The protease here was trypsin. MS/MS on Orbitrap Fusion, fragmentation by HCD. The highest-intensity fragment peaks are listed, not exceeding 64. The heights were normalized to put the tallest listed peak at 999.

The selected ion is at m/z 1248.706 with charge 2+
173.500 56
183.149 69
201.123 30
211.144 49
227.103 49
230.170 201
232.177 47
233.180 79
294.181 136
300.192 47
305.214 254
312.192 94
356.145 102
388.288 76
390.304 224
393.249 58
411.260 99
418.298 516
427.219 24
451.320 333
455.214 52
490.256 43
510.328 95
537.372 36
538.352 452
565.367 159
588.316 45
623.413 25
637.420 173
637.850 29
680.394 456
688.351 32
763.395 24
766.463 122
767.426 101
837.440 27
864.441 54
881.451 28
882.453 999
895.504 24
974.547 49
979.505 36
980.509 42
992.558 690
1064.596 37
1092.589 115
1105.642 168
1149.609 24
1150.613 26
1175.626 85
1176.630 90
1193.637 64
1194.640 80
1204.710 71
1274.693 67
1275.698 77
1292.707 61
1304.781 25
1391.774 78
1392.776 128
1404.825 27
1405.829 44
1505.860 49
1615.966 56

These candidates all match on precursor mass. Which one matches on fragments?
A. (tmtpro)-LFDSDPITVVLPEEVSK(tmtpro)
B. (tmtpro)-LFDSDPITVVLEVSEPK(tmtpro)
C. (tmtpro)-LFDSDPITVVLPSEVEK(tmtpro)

It's A: (tmtpro)-LFDSDPITVVLPEEVSK(tmtpro).

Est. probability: 99%
Marked peaks: 183.149 internal PI-28, 201.123 internal TV, 211.144 internal PI, 227.103 internal PE, 294.181 internal PIT-18, 300.192 internal TVV, 305.214 whole tag, 312.192 internal PIT, 356.145 internal PEE, 390.304 a1, 411.260 internal PITV, 418.298 b1, 427.219 internal DPIT, 451.320 y1, 455.214 internal PEEV, 510.328 internal PITVV, 537.372 a2, 538.352 y2, 565.367 b2, 623.413 internal PITVVL, 637.420 y3, 680.394 b3, 766.463 y4, 767.426 b4, 864.441 b5-18, 882.453 b5, 895.504 y5, 974.547 y6-18, 979.505 b6, 980.509 b6 M+1, 992.558 y6, 1064.596 a7, 1092.589 b7, 1105.642 y7, 1175.626 b8-18, 1176.630 b8-18 M+1, 1193.637 b8, 1194.640 b8 M+1, 1204.710 y8, 1274.693 b9-18, 1275.698 b9-18 M+1, 1292.707 b9, 1391.774 b10, 1392.776 b10 M+1, 1404.825 y10, 1405.829 y10 M+1